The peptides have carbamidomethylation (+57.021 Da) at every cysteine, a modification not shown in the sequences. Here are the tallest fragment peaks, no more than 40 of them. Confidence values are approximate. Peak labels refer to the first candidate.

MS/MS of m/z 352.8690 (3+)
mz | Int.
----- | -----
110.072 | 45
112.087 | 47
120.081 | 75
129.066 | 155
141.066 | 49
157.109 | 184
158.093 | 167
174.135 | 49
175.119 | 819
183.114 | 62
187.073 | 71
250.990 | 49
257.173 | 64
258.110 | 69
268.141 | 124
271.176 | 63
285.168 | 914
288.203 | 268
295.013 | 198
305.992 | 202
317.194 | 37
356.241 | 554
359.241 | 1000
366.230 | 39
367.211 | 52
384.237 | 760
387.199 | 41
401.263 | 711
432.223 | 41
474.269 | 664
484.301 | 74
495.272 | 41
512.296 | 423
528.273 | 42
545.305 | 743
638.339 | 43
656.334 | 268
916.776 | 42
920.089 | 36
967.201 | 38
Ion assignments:
175.119: y1 +R
288.203: y2 +L
359.241: y3 +A
474.269: y4 +D
545.305: y5 +A
285.168: b2 +RQ
384.237: b3 +V
512.296: b4 +Q
157.109: y1-H2O
158.093: y1-NH3
271.176: y2-NH3
528.273: y5-NH3
656.334: y6-NH3
268.141: b2-NH3
367.211: b3-NH3
495.272: b4-NH3
257.173: a2
356.241: a3
484.301: a4
187.073: internal-AD
258.110: internal-ADA
112.087: R-NH3 immonium
Matches:
- RQVQADALR: firm, 99%
Modifications: none
Monoisotopic mass: 1055.5836 Da
Mass error: +1.5 ppm
Explained intensity: 80%
Backbone bonds with an ion: 7 of 8
Species: Homo sapiens
Precursor neutral mass: 1055.585 Da

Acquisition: Sample species: Homo sapiens. The protein sample was treated with trypsin for digestion. Method used for fragmentation: HCD.